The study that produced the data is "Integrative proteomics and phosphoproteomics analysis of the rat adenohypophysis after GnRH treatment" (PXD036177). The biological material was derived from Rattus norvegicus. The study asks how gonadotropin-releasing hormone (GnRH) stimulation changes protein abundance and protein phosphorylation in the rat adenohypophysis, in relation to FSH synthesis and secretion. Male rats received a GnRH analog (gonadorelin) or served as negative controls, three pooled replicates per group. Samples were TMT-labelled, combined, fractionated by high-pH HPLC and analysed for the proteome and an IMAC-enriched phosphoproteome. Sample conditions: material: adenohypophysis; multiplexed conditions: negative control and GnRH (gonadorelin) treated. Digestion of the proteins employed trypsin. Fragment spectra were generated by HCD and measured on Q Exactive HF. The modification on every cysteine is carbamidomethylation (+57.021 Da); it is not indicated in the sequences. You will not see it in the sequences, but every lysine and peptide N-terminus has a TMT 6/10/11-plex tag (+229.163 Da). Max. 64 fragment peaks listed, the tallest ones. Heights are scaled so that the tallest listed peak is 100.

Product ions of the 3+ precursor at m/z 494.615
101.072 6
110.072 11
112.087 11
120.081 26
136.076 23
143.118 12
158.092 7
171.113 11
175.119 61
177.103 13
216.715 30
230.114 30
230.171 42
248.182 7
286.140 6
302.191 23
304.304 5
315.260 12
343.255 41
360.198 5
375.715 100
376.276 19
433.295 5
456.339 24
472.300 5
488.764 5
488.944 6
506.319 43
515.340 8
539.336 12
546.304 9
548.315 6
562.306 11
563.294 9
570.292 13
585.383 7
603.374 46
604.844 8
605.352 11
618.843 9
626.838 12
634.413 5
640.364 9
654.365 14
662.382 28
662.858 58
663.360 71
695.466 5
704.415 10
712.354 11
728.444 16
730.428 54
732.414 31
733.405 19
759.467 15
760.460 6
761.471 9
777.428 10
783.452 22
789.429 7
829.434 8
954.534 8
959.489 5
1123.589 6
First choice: no peptide assigned
Precursor neutral mass: 1480.823 Da